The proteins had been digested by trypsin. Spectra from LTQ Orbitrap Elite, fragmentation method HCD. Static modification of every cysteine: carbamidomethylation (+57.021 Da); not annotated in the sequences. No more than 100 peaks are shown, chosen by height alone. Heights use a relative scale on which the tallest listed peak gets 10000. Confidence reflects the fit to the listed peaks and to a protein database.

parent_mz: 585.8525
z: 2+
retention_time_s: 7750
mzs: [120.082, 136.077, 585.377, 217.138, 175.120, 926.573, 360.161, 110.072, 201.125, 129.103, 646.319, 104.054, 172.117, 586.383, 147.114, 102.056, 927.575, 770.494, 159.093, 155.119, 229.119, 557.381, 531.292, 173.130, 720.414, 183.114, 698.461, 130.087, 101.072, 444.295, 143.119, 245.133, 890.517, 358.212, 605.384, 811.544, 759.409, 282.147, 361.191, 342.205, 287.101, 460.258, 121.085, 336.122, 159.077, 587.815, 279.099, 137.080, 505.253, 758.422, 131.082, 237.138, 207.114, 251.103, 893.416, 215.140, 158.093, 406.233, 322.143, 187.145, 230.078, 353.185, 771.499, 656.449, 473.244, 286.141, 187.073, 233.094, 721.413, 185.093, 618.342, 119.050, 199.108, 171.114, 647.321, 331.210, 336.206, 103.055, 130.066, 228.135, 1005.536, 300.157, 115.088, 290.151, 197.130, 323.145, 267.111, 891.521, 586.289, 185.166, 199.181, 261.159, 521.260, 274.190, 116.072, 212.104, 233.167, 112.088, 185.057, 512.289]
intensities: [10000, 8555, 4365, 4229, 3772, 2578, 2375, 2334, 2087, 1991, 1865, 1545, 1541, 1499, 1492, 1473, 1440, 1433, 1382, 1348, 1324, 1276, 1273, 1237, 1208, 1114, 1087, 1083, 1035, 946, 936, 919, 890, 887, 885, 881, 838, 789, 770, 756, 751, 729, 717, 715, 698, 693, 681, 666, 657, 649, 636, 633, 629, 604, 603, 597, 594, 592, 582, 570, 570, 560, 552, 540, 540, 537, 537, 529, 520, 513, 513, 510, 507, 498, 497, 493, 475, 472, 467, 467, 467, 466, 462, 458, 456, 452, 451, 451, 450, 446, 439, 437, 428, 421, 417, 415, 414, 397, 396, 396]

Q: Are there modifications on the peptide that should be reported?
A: No modifications to list.

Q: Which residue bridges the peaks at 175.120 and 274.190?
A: Here the gap is 99.070, a match for valine (V) with its residue mass of 99.068.

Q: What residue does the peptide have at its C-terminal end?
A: The residue is arginine (R).

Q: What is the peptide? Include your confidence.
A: MIDLLPTIVR
Reliability: 98%

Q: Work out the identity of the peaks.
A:
175.120 y1 +R
274.190 y2 +V
698.461 y6
811.544 y7 +L
926.573 y8 +D
245.133 b2 +MI
360.161 b3 +D
473.244 b4 +L
158.093 y1-NH3
217.138 a2
104.054 imm. M
112.088 imm. R-NH3
927.575 y8 isotope

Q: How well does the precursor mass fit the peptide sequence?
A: From the calculated m/z, 585.8494, an error of +5.3 ppm follows.

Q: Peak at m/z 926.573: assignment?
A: m/z 926.573, ion y8, the last 8 residues (DLLPTIVR), charge 1+.

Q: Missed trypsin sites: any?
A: No missed sites.

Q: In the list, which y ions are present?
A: y1, y2, y6, y7 and y8.